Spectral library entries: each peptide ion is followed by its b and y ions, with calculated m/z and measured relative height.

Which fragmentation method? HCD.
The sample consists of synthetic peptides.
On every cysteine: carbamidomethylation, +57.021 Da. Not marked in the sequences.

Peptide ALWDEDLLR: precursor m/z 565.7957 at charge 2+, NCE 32
175.119;14% y1
185.128;18% b2
288.203;9% y2
371.208;2% b3
401.287;16% y3
473.735;6% y7++
516.314;16% y4
645.357;38% y5
760.384;84% y6
946.463;100% y7
1059.547;2% y8

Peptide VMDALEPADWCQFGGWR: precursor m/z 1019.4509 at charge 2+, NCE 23
175.119;4% y1
346.143;5% b3
417.180;11% b4
418.220;1% y3
475.241;8% y4
530.264;18% b5
622.310;6% y5
659.307;62% b6
690.301;12% y11++
750.368;5% y6
754.822;6% y12++
811.364;3% y13++
827.397;3% b8
846.883;3% y14++
904.396;5% y15++
910.399;9% y7
942.424;4% b9
1096.478;9% y8
1128.503;5% b10
1211.505;5% y9
1282.542;3% y10
1379.595;100% y11
1508.638;15% y12
1563.661;2% b13
1621.722;3% y13

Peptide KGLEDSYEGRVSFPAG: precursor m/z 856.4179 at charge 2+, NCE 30
147.076;2% y2
186.124;10% b2
244.129;100% y3
299.208;15% b3
391.198;14% y4
428.250;15% b4
543.277;30% b5
568.273;9% b10++
617.807;4% b11++
630.309;6% b6
661.323;21% b12++
733.399;4% y7
734.857;43% b13++
783.383;18% b14++
790.421;33% y8
793.373;7% b7
818.902;24% b15++
919.463;21% y9
922.415;11% b8
979.437;1% b9
1082.526;18% y10
1135.538;4% b10
1169.559;46% y11
1234.606;3% b11
1284.585;31% y12
1321.638;5% b12
1413.628;15% y13
1468.707;11% b13
1526.712;3% y14
1583.734;5% y15

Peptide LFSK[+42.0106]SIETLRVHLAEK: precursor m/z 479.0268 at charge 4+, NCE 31
147.113;10% y1
261.160;9% b2
276.155;8% y2
299.171;6% y5++
347.193;13% y3
348.192;3% b3
356.217;1% y9+++
460.277;9% y4
483.298;4% y8++
518.297;1% b4
522.638;10% y13+++
522.972;7% b13+++
533.822;24% y9++
551.649;8% y14+++
597.336;7% y5
598.343;40% y10++
600.672;5% y15+++
605.329;3% b5
654.885;20% y11++
696.404;2% y6
698.401;100% y12++
783.454;15% y13++
783.954;11% b13++
826.970;15% y14++
852.505;1% y7
1066.637;1% y9
1195.679;4% y10

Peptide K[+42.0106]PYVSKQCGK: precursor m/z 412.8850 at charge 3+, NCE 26
147.113;5% y1
204.134;4% y2
268.166;7% b2
310.663;2% y5++
354.179;4% y6++
364.165;8% y3
403.713;7% y7++
431.229;11% b3
485.245;22% y8++
492.223;12% y4
530.297;7% b4
533.771;100% y9++
617.329;4% b5
620.318;6% y5
707.350;21% y6
745.424;1% b6
806.419;23% y7
969.482;8% y8

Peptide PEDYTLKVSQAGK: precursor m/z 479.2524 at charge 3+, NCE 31
147.113;32% y1
204.134;34% y2
227.103;32% b2
275.171;27% y3
295.169;7% y6++
342.130;50% b3
359.216;23% y7++
403.230;9% y4
415.758;7% y8++
466.282;14% y9++
473.748;11% b8++
490.262;80% y5
505.193;20% b4
547.814;25% y10++
589.330;100% y6
605.327;43% y11++
606.241;20% b5
669.849;68% y12++
717.425;39% y7
719.325;11% b6
830.509;11% y8
847.420;2% b7
931.557;7% y9

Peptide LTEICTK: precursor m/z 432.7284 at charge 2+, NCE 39
147.113;27% y1
215.139;28% b2
248.160;48% y2
344.182;17% b3
408.191;100% y3
521.275;39% y4
650.318;22% y5
751.365;23% y6

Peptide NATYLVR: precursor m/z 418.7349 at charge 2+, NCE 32
175.119;42% y1
186.087;23% b2
274.187;30% y2
275.671;3% y4++
287.135;3% b3
387.271;55% y3
550.335;81% y4
651.382;100% y5
722.420;19% y6

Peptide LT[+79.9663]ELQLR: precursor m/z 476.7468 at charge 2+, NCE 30
175.119;26% y1
265.176;3% y4++
288.203;20% y2
295.105;8% b2
416.262;54% y3
424.148;3% b3
529.346;93% y4
658.388;100% y5
839.402;8% y6

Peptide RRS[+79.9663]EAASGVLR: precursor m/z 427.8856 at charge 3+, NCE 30
157.108;16% b2++
175.119;57% y1
240.608;31% b3++
288.203;17% y2
305.129;60% b4++
340.647;62% b5++
376.166;30% b6++
387.271;9% y3
444.293;48% y4
448.193;15% b8++
497.727;15% b9++
531.325;100% y5
602.362;67% y6
673.399;42% y7
802.442;26% y8

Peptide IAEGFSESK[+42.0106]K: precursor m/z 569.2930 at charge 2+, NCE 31
147.113;13% y1
185.128;80% b2
314.171;10% b3
317.218;27% y2
371.193;4% b4
384.200;5% y6++
404.250;55% y3
477.232;1% y8++
512.751;4% y9++
533.293;23% y4
620.325;73% y5
767.393;28% y6
824.415;100% y7
953.457;95% y8
1024.495;85% y9

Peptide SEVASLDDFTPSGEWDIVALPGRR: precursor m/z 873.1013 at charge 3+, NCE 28
175.119;9% y1
217.082;100% b2
243.151;4% y4++
299.693;1% y5++
316.150;66% b3
335.211;3% y6++
384.746;3% y7++
387.187;22% b4
441.288;4% y8++
474.219;8% b5
485.294;9% y4
587.304;2% b6
591.841;5% y10++
598.378;2% y5
656.362;1% y11++
669.415;2% y6
684.873;2% y12++
702.330;2% b7
728.389;4% y13++
776.915;81% y14++
817.357;1% b8
827.439;39% y15++
881.568;17% y8
900.973;59% y16++
958.487;52% y17++
996.595;1% y9
1016.000;90% y18++
1072.542;38% y19++
1116.058;72% y20++
1151.577;54% y21++
1182.674;1% y10
1201.111;12% y22++